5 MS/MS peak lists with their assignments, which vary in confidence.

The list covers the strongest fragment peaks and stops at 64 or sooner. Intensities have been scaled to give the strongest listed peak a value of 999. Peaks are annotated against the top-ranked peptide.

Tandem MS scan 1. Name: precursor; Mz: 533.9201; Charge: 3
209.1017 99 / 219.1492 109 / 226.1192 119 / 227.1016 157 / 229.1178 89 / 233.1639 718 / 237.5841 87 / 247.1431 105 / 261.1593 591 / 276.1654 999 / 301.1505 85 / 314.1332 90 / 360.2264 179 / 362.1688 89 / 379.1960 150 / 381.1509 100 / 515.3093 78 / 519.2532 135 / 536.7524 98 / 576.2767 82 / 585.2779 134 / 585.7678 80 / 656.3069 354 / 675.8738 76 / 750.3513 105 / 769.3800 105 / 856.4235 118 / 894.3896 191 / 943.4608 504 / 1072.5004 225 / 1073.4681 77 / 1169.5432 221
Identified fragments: nothing assigned
Candidate: no peptide assigned

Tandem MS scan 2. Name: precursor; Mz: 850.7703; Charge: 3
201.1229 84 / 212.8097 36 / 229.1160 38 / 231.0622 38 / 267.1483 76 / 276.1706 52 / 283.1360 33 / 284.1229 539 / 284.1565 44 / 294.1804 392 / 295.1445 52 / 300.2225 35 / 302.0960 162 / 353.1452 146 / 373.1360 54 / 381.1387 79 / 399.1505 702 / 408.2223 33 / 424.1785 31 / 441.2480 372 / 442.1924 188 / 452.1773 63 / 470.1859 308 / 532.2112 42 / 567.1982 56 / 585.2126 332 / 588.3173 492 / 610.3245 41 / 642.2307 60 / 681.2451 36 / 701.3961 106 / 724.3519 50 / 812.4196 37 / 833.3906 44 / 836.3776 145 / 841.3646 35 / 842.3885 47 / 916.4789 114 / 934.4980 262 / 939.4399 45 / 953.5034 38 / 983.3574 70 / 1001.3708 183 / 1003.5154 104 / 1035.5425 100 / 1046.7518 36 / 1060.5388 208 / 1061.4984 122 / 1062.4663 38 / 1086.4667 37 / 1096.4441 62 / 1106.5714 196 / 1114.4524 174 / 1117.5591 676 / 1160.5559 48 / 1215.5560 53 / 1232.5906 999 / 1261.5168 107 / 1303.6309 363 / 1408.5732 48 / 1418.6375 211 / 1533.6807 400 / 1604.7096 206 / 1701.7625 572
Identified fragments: 201.1229 -> a2; 229.1160 -> b2; 610.3245 -> y6; 724.3519 -> y7; 812.4196 -> y24³⁺; 836.3776 -> b8; 916.4789 -> y9-H2O; 934.4980 -> y9; 1035.5425 -> y10; 1061.4984 -> b10; 1106.5714 -> y11; 1160.5559 -> b11
Candidate: DIIQHGGDPQVGNLATPINASAFSK, 90%
Chemical formula: C111H176N32O37
Calculated mass: 2549.2874 Da
Mass error: +0.6 ppm
Protein match: Photosystem I reaction center subunit XI (psaL, Q54753)
Protein positions: 2-26

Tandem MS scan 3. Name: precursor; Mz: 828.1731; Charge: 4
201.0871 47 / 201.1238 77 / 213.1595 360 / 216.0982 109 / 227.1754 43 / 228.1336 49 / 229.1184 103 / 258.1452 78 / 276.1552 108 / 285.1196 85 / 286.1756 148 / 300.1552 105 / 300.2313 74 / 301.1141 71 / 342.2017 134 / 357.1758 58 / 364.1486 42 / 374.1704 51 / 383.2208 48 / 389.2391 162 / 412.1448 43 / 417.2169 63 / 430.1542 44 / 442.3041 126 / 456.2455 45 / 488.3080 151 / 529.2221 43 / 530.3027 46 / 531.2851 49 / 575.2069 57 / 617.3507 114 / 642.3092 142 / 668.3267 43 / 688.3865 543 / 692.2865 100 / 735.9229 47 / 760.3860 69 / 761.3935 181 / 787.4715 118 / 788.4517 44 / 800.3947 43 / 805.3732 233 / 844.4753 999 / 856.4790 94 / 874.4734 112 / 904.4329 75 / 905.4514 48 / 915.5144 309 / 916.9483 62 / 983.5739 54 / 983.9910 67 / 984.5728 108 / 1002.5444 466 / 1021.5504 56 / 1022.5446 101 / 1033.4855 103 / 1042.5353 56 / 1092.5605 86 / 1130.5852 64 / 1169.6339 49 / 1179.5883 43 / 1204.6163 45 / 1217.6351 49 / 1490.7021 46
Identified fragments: 201.0871 -> int. EA; 201.1238 -> int. VE-CO; 213.1595 -> b2; 216.0982 -> int. SQ; 228.1336 -> int. AGV; 229.1184 -> int. VE; 258.1452 -> y2-H2O; 276.1552 -> y2; 300.1552 -> int. VEA; 301.1141 -> int. DGQ; 342.2017 -> b3; 357.1758 -> int. VEAG; 389.2391 -> y3; 430.1542 -> int. EDGQ; 488.3080 -> y4; 617.3507 -> y5; 642.3092 -> b6; 688.3865 -> y6; 805.3732 -> b7; 844.4753 -> y8; 904.4329 -> b8; 915.5144 -> y9; 916.9483 -> b17²⁺; 1002.5444 -> y10; 1033.4855 -> b9; 1217.6351 -> y12; 1490.7021 -> b14
Candidate: IVEDGQYVEAGTEVVKDIFSQSAGVAEVIEK, 99%
Chemical formula: C146H233N35O52
Calculated mass: 3308.6664 Da
Mass error: -0.9 ppm
Protein match: DNA-directed RNA polymerase subunit beta' (rpoC2, B1XHW1)
Protein positions: 641-671

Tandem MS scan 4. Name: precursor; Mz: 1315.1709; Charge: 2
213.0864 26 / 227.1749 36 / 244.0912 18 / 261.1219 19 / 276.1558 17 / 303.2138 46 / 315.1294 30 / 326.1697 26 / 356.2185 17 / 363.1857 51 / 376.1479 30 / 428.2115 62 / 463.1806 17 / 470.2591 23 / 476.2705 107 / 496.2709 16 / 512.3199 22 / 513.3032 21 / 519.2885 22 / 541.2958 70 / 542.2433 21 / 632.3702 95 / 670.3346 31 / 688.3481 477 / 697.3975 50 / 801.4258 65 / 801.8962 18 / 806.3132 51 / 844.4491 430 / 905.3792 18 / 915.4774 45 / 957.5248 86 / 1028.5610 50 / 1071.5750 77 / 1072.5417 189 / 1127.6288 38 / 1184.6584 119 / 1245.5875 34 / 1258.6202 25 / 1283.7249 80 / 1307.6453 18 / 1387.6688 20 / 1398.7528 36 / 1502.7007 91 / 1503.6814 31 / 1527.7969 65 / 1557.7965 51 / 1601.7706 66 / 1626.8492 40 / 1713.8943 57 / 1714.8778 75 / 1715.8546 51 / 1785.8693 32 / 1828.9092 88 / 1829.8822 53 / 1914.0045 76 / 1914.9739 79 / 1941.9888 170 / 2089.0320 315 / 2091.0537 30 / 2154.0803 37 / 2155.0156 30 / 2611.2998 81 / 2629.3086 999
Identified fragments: 276.1558 -> y2; 315.1294 -> int. ENA; 326.1697 -> int. IPD; 356.2185 -> int. IIE; 363.1857 -> y3; 376.1479 -> int. PYD; 428.2115 -> int. IENA; 463.1806 -> int. PYDS; 470.2591 -> int. IIEN; 476.2705 -> y4; 512.3199 -> b4; 542.2433 -> int. PDLSE; 670.3346 -> y6-H2O; 688.3481 -> y6; 697.3975 -> b6; 801.4258 -> y7; 915.4774 -> y8; 957.5248 -> b8; 1028.5610 -> y9; 1072.5417 -> b9; 1127.6288 -> y10; 1258.6202 -> b11; 1387.6688 -> b12; 1502.7007 -> b13; 1557.7965 -> y14; 1601.7706 -> b14; 1714.8778 -> b15; 1828.9092 -> b16; 1914.0045 -> a17; 1941.9888 -> b17; 2154.0803 -> b19
Candidate: RIIENAPYDSVEDVLNIPDLSEK, 99%
Chemical formula: C115H185N29O41
Calculated mass: 2628.3283 Da
Mass error: -0.4 ppm
Protein match: Photosystem II extrinsic protein U (psbU, P74765)
Protein positions: 83-105

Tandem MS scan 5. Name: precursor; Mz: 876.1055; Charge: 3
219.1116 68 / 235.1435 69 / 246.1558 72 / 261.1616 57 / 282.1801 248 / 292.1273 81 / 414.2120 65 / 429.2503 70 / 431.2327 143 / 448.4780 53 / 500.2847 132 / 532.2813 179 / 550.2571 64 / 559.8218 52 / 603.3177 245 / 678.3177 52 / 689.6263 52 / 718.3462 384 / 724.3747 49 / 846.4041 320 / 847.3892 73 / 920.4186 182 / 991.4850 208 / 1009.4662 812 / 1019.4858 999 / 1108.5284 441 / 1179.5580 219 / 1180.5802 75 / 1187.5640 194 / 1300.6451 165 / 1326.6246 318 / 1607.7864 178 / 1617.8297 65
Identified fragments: 219.1116 -> int. FA; 246.1558 -> y2; 282.1801 -> int. PAL; 292.1273 -> int. YQ; 414.2120 -> y4-NH3; 429.2503 -> int. PALF; 431.2327 -> y4; 500.2847 -> int. PALFA; 532.2813 -> y5; 550.2571 -> b4; 603.3177 -> y6; 678.3177 -> b5; 718.3462 -> y7; 724.3747 -> b13²⁺; 846.4041 -> y8; 920.4186 -> b8; 991.4850 -> a9; 1009.4662 -> y9; 1019.4858 -> b9; 1108.5284 -> y10; 1179.5580 -> y11; 1187.5640 -> b11; 1300.6451 -> b12; 1326.6246 -> y12; 1607.7864 -> y15; 1617.8297 -> b15
Candidate: RTYEQGQGVPALFAVYQDATGQAR, 99%
Chemical formula: C115H176N34O37
Calculated mass: 2625.2936 Da
Mass error: +0.4 ppm
Protein match: Ketol-acid reductoisomerase (NADP(+)) (ilvC, B1XL20)
Protein positions: 139-162

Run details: The study covers Synechococcus sp. and Picosynechococcus sp. PCC 7002. Proteins were digested with trypsin. Measured on Q Exactive HF-X. Fragment m/z values are singly charged equivalents where a charge could be assigned, and as recorded otherwise.